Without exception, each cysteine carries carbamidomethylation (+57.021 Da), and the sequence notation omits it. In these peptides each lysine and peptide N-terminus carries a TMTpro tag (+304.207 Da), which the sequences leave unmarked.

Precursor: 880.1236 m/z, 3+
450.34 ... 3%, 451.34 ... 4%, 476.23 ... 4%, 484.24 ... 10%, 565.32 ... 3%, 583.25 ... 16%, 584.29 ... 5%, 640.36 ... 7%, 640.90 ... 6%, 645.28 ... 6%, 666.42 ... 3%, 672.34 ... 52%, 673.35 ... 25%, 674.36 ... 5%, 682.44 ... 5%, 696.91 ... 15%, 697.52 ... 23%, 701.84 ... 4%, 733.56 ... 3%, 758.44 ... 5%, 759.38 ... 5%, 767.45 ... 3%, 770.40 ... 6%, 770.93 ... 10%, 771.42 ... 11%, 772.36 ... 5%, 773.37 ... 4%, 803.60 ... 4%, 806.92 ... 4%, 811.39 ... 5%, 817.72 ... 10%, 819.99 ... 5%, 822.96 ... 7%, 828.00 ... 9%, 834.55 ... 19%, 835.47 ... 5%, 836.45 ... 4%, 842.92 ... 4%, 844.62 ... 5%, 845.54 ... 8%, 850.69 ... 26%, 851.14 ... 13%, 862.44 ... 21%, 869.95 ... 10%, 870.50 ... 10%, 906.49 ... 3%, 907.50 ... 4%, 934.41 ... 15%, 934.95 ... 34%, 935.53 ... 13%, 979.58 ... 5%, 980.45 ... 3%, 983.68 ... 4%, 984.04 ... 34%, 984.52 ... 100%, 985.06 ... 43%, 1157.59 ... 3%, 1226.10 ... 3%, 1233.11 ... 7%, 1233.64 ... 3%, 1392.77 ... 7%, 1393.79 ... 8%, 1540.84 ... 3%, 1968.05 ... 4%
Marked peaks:
y6	672.34
y6 13C	673.35
b10²⁺	696.91
b11²⁺	770.40
y7	771.42
y7 13C	772.36
b12²⁺	834.55
b13²⁺	869.95
b14²⁺	934.95
b15²⁺	984.52
b10	1392.77
Assignment: AVSLNVEDFIFQAEVPQEEVA (about even)
Measured neutral mass: 2637.349 Da

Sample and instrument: Organism(s): Streptomyces formicae. Experimental condition: material: whole-cell biomass; medium: SFM agar; time: 5 days growth. Peptides were generated by digestion with trypsin. Spectra were recorded on Orbitrap Eclipse using CID fragmentation. Fragment tolerance: 0.5 m/z.